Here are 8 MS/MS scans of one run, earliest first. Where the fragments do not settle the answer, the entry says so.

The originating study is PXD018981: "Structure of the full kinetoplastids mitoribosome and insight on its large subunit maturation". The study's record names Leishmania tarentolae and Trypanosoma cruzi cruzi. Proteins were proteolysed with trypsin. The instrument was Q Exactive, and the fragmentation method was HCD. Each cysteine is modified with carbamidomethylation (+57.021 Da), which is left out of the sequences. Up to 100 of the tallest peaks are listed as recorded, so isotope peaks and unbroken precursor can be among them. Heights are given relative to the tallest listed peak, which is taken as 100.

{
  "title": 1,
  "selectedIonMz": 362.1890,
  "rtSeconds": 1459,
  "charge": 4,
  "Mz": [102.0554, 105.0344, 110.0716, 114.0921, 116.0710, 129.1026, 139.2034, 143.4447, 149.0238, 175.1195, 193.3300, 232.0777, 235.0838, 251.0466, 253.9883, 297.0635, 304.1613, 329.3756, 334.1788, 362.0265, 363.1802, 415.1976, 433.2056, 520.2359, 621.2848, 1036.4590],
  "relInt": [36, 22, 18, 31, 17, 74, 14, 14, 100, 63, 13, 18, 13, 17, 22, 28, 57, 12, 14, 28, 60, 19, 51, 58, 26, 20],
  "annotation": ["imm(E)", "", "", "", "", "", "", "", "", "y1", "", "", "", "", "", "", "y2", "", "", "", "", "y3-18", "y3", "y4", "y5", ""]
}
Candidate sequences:
* KGAREPSVTSEER: strong

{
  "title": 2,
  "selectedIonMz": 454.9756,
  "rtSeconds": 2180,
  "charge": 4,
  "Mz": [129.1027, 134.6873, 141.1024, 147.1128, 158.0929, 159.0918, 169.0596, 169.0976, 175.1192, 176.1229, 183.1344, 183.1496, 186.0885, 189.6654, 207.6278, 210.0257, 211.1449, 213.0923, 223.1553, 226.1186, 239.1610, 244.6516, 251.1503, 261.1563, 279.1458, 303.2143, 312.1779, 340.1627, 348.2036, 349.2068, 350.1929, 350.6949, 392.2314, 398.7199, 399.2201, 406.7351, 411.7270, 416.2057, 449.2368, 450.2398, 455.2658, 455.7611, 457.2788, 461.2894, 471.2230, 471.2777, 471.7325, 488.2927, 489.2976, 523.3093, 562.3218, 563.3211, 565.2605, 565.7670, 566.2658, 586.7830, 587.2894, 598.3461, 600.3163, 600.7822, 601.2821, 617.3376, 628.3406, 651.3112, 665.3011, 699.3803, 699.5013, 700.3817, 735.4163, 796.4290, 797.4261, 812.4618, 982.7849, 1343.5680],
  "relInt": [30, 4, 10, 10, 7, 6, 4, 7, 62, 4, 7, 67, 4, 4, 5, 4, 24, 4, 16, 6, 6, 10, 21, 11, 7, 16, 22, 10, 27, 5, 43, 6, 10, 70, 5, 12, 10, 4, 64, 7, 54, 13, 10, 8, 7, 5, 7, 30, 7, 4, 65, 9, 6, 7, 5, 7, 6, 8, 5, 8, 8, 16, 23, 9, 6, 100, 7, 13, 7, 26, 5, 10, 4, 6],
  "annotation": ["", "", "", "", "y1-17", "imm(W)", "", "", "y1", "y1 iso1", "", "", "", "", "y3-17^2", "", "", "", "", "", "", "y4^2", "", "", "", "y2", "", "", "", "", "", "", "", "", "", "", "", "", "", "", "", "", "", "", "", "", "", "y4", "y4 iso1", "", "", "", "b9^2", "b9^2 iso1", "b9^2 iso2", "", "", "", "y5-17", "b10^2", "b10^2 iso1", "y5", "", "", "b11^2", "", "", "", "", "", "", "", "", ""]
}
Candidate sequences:
* WQRRPGCMGAEGQKR: strong
Probable second peptide in the scan: LPAGNPVNK [z=2] - y1 147.1128, b2 211.1449, y2 261.1563, y4 457.2788, y6 628.3406, y7 699.3803, y8 796.4290

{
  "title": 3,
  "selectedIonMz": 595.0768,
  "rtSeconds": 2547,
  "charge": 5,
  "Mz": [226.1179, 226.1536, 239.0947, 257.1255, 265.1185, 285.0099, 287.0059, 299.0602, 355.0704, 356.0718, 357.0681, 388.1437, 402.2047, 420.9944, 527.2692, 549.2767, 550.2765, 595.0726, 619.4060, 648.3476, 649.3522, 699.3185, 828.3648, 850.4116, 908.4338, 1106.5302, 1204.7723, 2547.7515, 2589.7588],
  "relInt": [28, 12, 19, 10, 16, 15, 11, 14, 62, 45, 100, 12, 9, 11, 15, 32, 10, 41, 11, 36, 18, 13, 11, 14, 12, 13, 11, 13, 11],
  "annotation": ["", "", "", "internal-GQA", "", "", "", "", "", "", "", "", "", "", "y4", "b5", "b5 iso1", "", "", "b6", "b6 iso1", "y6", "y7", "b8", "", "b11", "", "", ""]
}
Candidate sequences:
* GRYTAVSDGQAAPQGNSPKEEEGDSHQR: strong

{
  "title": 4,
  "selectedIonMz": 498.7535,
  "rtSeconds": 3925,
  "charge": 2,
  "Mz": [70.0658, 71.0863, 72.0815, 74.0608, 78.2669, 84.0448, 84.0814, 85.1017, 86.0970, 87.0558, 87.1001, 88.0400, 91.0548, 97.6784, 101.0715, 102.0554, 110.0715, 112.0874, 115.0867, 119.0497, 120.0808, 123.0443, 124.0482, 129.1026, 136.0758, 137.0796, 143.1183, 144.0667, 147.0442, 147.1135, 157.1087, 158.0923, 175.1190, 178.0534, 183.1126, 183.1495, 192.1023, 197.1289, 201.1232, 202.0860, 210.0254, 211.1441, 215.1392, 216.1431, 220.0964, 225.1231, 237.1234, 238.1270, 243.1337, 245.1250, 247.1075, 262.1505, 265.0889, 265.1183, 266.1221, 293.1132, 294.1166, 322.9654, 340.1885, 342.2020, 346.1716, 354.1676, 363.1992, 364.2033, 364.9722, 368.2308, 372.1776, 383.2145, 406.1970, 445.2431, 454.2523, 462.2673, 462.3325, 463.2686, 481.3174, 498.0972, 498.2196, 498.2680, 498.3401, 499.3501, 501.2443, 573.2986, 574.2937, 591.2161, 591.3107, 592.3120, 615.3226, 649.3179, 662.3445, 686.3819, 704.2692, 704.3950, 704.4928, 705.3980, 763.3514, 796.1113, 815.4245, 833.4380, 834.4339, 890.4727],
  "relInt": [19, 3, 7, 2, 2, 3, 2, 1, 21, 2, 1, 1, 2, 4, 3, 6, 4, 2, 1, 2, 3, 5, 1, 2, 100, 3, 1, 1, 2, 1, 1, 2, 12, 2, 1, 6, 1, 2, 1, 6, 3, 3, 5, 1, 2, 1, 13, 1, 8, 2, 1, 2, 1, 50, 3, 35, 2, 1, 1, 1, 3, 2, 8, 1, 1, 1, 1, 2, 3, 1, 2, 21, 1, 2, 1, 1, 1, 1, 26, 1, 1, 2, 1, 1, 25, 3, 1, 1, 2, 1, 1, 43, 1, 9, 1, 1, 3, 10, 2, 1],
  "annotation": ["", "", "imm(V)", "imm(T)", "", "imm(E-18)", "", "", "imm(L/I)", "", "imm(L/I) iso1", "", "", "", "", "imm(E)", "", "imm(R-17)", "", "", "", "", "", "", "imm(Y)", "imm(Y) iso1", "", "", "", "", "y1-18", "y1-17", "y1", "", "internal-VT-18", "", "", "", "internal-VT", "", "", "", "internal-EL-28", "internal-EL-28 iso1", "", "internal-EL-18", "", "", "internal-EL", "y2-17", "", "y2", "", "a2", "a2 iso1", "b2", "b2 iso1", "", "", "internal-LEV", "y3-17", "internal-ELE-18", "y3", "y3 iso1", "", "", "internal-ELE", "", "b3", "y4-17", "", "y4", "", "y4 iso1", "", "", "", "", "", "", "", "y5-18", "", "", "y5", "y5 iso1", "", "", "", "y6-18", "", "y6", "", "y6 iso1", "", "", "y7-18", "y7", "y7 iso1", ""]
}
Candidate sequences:
* YELEVTSR: very strong

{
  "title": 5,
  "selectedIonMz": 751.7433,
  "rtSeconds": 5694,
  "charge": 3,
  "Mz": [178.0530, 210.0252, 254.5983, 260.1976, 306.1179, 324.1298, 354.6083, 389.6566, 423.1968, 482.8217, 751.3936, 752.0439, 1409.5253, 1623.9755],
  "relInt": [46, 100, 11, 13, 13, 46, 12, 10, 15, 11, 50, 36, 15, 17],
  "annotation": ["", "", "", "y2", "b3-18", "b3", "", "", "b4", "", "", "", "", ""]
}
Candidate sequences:
* EGHVFNLYNKHQGVIVSAIK: weak

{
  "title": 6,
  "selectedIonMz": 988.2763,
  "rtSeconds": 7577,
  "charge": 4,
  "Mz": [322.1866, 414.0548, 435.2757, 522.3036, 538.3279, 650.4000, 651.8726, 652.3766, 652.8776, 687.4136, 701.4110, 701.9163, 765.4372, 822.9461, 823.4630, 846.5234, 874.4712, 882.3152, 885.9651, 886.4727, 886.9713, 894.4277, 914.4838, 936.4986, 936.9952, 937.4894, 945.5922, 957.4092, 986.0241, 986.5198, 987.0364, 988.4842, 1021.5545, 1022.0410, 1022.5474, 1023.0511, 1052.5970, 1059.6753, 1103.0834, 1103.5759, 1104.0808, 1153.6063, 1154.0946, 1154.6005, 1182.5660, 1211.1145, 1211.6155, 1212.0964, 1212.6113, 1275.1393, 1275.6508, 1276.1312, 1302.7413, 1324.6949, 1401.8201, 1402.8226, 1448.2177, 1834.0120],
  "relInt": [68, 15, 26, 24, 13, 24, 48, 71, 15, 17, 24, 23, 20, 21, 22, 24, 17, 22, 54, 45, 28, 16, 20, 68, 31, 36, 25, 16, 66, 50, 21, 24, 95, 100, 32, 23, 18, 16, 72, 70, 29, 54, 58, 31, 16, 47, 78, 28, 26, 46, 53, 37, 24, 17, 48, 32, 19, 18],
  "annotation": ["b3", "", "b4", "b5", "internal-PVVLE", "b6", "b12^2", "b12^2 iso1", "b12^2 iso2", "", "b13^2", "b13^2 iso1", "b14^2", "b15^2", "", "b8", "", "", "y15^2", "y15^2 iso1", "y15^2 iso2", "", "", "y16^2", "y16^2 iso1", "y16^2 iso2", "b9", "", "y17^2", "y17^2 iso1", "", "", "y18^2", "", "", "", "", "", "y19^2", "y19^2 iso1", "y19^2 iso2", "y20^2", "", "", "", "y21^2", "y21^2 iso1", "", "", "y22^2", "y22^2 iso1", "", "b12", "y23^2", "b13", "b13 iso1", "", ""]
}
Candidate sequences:
* LHALSKPVVLEDVQDTYAVTPTQEVRGQQLWTATR: strong

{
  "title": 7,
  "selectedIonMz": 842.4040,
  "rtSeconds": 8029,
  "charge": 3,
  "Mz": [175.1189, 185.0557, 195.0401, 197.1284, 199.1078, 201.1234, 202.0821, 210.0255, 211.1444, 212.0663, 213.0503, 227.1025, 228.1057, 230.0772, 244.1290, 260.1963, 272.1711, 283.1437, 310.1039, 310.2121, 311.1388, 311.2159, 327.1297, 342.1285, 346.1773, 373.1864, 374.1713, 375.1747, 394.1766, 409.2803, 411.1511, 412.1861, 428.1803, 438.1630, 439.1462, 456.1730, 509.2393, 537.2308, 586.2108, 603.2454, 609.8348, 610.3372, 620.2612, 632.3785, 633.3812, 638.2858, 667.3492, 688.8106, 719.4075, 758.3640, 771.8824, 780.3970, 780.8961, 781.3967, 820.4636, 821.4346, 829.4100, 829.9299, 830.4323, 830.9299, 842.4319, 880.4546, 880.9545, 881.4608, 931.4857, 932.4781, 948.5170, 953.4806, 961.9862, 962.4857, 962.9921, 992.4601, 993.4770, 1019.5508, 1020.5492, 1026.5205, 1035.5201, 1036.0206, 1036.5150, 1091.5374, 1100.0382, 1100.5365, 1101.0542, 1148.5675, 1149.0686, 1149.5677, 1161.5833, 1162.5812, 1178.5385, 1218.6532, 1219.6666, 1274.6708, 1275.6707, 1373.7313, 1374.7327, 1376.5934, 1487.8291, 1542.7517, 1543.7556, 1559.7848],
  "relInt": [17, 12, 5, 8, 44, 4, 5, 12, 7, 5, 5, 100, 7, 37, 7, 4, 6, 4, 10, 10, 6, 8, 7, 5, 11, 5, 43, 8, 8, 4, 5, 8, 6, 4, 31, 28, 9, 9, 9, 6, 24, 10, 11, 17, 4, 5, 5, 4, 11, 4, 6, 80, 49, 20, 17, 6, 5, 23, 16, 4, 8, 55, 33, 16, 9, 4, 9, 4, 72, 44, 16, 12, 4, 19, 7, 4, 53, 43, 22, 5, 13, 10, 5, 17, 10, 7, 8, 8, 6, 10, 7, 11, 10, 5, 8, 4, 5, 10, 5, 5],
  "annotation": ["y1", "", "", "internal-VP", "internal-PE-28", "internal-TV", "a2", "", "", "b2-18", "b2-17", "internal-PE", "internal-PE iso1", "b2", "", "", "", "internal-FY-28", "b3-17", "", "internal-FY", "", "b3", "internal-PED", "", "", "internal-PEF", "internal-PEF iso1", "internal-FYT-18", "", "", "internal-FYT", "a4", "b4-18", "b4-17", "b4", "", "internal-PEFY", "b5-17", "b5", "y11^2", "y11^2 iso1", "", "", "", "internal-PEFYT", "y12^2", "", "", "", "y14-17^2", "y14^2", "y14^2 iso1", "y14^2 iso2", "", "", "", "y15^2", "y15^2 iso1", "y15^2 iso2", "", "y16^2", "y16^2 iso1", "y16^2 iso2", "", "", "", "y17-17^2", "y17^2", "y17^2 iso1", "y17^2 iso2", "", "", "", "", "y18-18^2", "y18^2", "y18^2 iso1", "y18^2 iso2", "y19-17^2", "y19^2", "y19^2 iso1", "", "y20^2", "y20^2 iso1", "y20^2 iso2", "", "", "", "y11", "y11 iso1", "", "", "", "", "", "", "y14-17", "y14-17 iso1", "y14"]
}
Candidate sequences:
* DNPEFYTVPEDSMETIGGVLRR: very strong

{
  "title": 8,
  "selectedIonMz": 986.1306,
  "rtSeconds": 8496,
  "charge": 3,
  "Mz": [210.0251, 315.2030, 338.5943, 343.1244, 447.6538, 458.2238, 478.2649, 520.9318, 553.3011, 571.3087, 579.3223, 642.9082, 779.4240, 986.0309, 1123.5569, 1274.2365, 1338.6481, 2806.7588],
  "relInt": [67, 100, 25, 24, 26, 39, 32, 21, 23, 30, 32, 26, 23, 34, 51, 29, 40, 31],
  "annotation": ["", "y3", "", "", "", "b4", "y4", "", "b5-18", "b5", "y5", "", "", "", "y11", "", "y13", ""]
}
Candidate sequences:
* TVEQLLDAGSSSDTDVSQGAGVEMTYPAK: strong